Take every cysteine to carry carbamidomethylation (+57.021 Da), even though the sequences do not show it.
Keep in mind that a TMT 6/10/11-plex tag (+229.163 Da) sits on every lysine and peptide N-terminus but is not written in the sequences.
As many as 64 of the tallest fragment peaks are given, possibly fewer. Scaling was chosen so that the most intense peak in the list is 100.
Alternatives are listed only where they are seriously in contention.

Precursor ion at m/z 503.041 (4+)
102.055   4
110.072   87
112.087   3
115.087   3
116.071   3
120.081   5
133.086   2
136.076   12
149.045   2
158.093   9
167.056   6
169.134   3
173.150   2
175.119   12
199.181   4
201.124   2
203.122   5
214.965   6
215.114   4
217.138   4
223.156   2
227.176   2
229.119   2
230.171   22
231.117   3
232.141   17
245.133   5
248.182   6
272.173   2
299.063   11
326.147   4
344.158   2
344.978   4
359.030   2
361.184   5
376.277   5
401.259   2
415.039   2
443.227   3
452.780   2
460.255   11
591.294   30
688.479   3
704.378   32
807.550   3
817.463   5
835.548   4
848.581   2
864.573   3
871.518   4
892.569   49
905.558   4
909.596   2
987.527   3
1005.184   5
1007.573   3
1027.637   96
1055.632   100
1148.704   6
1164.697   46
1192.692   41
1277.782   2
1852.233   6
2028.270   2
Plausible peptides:
#1 TKFGYHIIMVEGR [very strong]
Mods: only the fixed ones | Matched intensity: 86% | Backbone bonds with an ion: 11 of 12 | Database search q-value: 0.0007 | Protein: Peptidyl-prolyl cis-trans isomerase NIMA-interacting 4 (PIN4, Q9Y237) | Species: Homo sapiens | Observed mass: 2008.135 Da
Fragment annotation:
| m/z | ion |
|---|---|
| 175.119 | y1 |
| 232.141 | y2 |
| 361.184 | y3 |
| 460.255 | y4 |
| 591.294 | y5 |
| 704.378 | y6 |
| 817.463 | y7 |
| 688.479 | b2 |
| 835.548 | b3 |
| 892.569 | b4 |
| 1055.632 | b5 |
| 1192.692 | b6 |
| 158.093 | y1-NH3 |
| 215.114 | y2-NH3 |
| 344.158 | y3-NH3 |
| 443.227 | y4-NH3 |
| 807.550 | a3 |
| 864.573 | a4 |
| 1027.637 | a5 |
| 1164.697 | a6 |
| 199.181 | int II-CO |
| 201.124 | int VE-CO |
| 203.122 | int MV-CO |
| 217.138 | int IM-CO |
| 227.176 | int II |
| 229.119 | int VE |
| 231.117 | int MV |
| 245.133 | int IM |
| 102.055 | imm(E) |
| 110.072 | imm(H) |
| 112.087 | imm(R-NH3) |
| 120.081 | imm(F) |
| 136.076 | imm(Y) |
| 230.171 | cleaved tag |

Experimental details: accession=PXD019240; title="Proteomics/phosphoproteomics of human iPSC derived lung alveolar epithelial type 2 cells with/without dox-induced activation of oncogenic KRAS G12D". This sample is of Homo sapiens origin. Recorded for this sample: strain: iPSC line with NKX2-1 GFP and SFTPC tdTomato reporters; material: iPSC-derived alveolar epithelial type 2 cells; genotype: doxycycline-inducible KRAS G12D in AAVS1; extract: whole proteome; tmt mix: doxycycline vs vehicle. The enzyme used for digestion was trypsin. What were the spectra measured on? Q Exactive HF-X. Fragments with a clear isotope pattern were recalculated as singly charged ions.